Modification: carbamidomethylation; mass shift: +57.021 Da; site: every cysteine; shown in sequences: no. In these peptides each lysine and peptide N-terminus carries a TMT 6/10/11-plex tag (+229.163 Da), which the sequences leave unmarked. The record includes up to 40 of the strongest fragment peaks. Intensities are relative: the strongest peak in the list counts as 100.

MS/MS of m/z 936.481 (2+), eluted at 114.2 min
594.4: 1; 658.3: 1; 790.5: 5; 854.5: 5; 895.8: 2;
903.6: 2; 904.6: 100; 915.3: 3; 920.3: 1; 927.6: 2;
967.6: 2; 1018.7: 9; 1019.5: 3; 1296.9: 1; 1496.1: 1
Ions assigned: y6 = 594.4; y10 = 1018.7; b5 = 854.5; b6 +L = 967.6; y8-H2O = 790.5; p-H2O++ = 927.6; y10 isotope = 1019.5
Matches:
- M[Oxidation]AQYDLPTIGAFGSR (prob. 90%)
Explained intensity: 19%
Backbone bonds with an ion: 3 of 14
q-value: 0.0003
From protein: BOS complex subunit NCLN (PAPYR_1996, A0ABQ8UQJ0)
Protein positions: 27-41
Species: Paratrimastix pyriformis
Order not fixed by the main ion series: M1-D5, P7-I9, G10-R15

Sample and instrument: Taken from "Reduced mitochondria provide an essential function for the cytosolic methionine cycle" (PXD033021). The sample was taken from Paratrimastix pyriformis. Experimental condition: material: cells; tmt channels: differential centrifugation subcellular fractions (LOPIT). enzyme=trypsin. Mass spectrometer Orbitrap Fusion, fragmentation CID. Fragment tolerance: 0.5 m/z.